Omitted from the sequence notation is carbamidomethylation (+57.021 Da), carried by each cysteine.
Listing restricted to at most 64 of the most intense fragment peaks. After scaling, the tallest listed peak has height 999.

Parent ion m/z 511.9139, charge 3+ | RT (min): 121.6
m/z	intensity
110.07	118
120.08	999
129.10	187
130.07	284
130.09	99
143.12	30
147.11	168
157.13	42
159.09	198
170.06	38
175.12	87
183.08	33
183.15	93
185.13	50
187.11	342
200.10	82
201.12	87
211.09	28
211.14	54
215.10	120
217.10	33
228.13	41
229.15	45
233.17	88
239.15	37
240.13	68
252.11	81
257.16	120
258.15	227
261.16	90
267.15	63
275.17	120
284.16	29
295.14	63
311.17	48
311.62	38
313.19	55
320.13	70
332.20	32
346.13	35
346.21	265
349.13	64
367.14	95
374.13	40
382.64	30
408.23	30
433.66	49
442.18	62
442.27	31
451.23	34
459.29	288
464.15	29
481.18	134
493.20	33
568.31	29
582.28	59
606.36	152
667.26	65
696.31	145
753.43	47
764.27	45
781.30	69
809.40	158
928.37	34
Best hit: DNHNWNFFLAQK, probability 99%
PTMs: none | Intensity explained: 65% | Backbone bonds with an ion: 9 of 11 | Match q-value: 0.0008 | Measured neutral mass: 1532.720 Da | Residues the ladder does not order: D1-H3
Matched peaks:
Imm-H 110.07
Imm-F 120.08
y1-H2O 129.10
y1-NH3 130.09
y1 147.11
internal-LA-CO 157.13
Imm-W 159.09
internal-LA 185.13
internal-AQ 200.10
internal-FL-CO 233.17
internal-NH 252.11
y2-H2O 257.16
y2-NH3 258.15
internal-FL 261.16
internal-FF-CO 267.15
y2 275.17
internal-FF 295.14
internal-LAQ 313.19
internal-FLA 332.20
y3 346.21
b3-H2O 349.13
b3 367.14
b6-NH3 2+ 382.64
internal-FFL 408.23
y4-NH3 442.27
y4 459.29
b4-NH3 464.15
b4 481.18
y5 606.36
b5 667.26
y6 753.43
b6-NH3 764.27
b6 781.30
b7 928.37

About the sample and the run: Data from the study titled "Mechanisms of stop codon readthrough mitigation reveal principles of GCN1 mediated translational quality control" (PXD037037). Species in the dataset: Caenorhabditis elegans and Homo sapiens. The enzyme used for digestion was trypsin. Fragment spectra were generated by HCD and measured on Q Exactive HF.